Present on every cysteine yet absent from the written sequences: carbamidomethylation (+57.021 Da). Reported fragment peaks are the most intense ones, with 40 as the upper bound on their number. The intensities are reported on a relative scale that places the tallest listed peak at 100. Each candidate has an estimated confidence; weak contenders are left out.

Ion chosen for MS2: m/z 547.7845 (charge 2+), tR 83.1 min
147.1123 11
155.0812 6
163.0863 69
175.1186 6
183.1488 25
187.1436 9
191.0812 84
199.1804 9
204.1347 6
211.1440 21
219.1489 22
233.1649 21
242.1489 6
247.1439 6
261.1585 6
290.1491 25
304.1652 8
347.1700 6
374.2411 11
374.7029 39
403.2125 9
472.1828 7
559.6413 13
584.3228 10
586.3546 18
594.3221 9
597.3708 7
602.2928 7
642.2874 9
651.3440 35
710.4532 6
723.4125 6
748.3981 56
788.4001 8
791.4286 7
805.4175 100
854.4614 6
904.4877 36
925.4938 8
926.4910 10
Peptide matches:
- (carb)-FVGPGGYNLK (99%)
PTMs: carbamylation on the N-terminus
Chemical formula: C51H75N13O14
Monoisotopic mass: 1093.5556 Da
Precursor mass error: -1.1 ppm
Share of listed intensity explained: 66%
Bond coverage: 7 of 9
Source protein: Polyribonucleotide nucleotidyltransferase 1, mitochondrial (PNPT1, Q8TCS8)
Protein positions: 620-629
Protein's organism: Homo sapiens
Order not shown by the fragments: G6-Y7, N8-L9
Peak assignments: y1 = 147.11 | y3 = 374.24 | y5 = 594.32 | y6 = 651.34 | y7 = 748.40 | y7^2 = 374.70 | y8 = 805.42 | y8^2 = 403.21 | y9 = 904.49 | b1 = 191.08 | b2 = 290.15 | b3 = 347.17 | a1 = 163.09 | GP internal = 155.08 | PGGYNL internal = 602.29

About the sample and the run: Source species: Homo sapiens. Conditions of this sample: strain: NB4; material: cells; medium: RPMI-1640; method: label-free nanoLC-MS/MS, Q Exactive, Top10 HCD. Cleavage enzyme: trypsin. Dissociation method: HCD.